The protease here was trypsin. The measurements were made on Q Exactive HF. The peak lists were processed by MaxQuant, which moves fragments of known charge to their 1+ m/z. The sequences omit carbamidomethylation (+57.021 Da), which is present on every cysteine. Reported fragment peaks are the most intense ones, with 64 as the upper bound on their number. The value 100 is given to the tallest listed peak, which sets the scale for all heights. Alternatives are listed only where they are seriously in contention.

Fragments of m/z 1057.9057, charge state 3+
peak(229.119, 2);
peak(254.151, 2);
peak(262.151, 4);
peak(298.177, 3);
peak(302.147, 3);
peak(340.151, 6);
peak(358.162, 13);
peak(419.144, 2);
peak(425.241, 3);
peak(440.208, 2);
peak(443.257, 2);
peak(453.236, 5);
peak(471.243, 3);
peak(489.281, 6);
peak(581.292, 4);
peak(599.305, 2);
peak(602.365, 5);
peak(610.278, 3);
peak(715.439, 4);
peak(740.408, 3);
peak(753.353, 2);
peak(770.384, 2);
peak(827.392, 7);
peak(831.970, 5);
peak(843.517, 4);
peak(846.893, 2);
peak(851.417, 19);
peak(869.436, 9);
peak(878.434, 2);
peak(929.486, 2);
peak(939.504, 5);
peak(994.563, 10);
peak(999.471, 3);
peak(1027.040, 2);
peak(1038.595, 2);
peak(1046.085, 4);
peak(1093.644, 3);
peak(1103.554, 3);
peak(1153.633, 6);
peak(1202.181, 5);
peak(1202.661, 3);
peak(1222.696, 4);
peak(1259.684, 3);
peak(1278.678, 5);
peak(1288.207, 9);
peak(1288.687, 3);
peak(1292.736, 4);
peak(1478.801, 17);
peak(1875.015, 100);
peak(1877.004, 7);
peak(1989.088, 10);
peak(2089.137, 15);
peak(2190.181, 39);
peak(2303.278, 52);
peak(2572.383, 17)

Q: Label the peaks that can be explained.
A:
* 262.151 = y_2
* 489.281 = y_4
* 602.365 = y_5
* 715.439 = y_6
* 843.517 = y_7
* 1093.644 = y_9
* 1292.736 = y_11
* 1478.801 = y_13
* 831.970 = y_15²⁺
* 1875.015 = y_17
* 994.563 = y_18²⁺
* 2089.137 = y_19
* 2190.181 = y_20
* 2303.278 = y_21
* 358.162 = b_3
* 471.243 = b_4
* 599.305 = b_5
* 869.436 = b_8
* 929.486 = y_17-NH3²⁺
* 1278.678 = y_24-NH3²⁺
* 340.151 = b_3-H2O
* 453.236 = b_4-H2O
* 581.292 = b_5-H2O
* 753.353 = b_7-NH3
* 851.417 = b_8-H2O
* 229.119 = int(LD)

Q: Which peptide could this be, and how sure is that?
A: {"ELDLQGNVLTTLPDAIGEAQHLQIINISR": "99%"}

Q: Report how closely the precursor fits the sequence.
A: The deviation from the calculated m/z of 1057.9051 is +0.5 ppm.

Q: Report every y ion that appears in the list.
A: y2, y4, y5, y6, y7, y9, y11, y13, y15, y17, y18, y19, y20 and y21.